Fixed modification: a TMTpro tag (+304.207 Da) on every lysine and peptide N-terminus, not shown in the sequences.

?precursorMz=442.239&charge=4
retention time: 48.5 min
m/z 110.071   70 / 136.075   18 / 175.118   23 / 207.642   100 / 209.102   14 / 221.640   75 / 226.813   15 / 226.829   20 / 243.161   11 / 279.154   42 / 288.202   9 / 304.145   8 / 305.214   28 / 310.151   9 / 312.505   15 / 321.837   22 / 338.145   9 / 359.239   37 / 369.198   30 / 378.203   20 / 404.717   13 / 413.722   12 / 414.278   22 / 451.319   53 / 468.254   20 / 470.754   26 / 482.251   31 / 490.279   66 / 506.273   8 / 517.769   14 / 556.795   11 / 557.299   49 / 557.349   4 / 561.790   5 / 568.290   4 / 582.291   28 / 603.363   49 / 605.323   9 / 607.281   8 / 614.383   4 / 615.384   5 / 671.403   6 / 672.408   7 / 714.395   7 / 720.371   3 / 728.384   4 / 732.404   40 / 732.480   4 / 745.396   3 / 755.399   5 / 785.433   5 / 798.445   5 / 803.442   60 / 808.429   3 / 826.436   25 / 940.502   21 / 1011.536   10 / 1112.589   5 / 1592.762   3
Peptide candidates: {"HDPTAHAEIMALR": 0.99}
Mods: only the fixed ones
Elemental formula: C70[13C]7H125N21[15N]2O22S
Share of listed intensity explained: 75%
Stretches of unproven order: none
Assignments: y1 175.118; y2 288.202; y3 359.239; y4 490.279; y5 603.363; y6 732.404; y7 803.442; y8 940.502; y8(2+) 470.754; y9 1011.536; y9(2+) 506.273; y10 1112.589; y10(2+) 556.795; y11(2+) 605.323; b1(2+) 221.640; b2 557.299; b2(2+) 279.154; b4 755.399; b4(2+) 378.203; b5 826.436; b5(2+) 413.722; b6(2+) 482.251; b6(3+) 321.837; b7(2+) 517.769; b8(2+) 582.291; y6-H2O 714.395; y7-H2O 785.433; b4-H2O(2+) 369.198; b5-H2O 808.429; b5-H2O(2+) 404.717; a1 414.278; a5 798.445; internal AH 209.102; internal TAH 310.151; internal HAE 338.145; internal PTAHAE 607.281; immonium H 110.071; tag ion 305.214

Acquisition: The proteins had been digested by trypsin. The experiment used Orbitrap Fusion Lumos as its mass spectrometer.